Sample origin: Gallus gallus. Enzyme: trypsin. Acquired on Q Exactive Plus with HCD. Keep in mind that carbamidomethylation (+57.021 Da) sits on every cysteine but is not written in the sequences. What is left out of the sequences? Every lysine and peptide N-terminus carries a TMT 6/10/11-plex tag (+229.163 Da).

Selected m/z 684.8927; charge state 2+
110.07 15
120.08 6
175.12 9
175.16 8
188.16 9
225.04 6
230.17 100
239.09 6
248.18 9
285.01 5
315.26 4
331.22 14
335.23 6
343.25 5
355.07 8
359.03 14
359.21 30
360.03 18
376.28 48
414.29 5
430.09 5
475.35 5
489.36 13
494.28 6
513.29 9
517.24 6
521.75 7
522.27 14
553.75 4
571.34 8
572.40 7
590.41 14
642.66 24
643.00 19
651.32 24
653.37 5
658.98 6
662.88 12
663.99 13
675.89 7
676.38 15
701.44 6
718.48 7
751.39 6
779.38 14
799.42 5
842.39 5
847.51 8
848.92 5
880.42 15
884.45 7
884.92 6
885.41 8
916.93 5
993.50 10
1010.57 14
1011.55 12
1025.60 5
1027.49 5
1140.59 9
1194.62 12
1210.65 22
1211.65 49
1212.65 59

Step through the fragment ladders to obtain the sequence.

With a charge of 2+, the precursor at m/z 684.8927 amounts to 1367.771 Da as a neutral molecule.

The y series goes from the C-terminus, and its starting value is water plus a proton (19.018):
y1 376.28: +357.26 = K(+229.16)
y2 489.36: +113.08 = L/I
y3 590.41: +101.05 = T
y5 847.51: +257.10 = a gap (could be A + W, or C(+57.02) + P, or E + Q, in either order)
y6 1010.57: +163.06 = Y
Whole peptide (MH+) minus the last y ion: 358.21 = E with the terminal +229.16

b ladder (N-terminus first), start = proton (1.007):
b1 359.21: +358.20 = E with the terminal +229.16
b2 522.27: +163.06 = Y
b3 651.32: +129.05 = E
b4 779.38: +128.06 = Q
b5 880.42: +101.04 = T
b6 993.50: +113.08 = L/I
MH+ - H2O - last b ion: 357.27 = K(+229.16)

The assignment is EYEQTLK, and calculation gives its mass as 1367.770 Da. The ladders do not distinguish L from I.

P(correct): 99%
Peak labels: 376.28 is y1; 489.36 is y2; 590.41 is y3; 847.51 is y5; 1010.57 is y6; 359.21 is b1; 522.27 is b2; 651.32 is b3; 779.38 is b4; 880.42 is b5; 993.50 is b6; 572.40 is y3-H2O; 701.44 is y4-NH3; 331.22 is a1; 494.28 is a2; 751.39 is a4; 675.89 is precursor-H2O++; 676.38 is precursor-NH3++; 230.17 is whole tag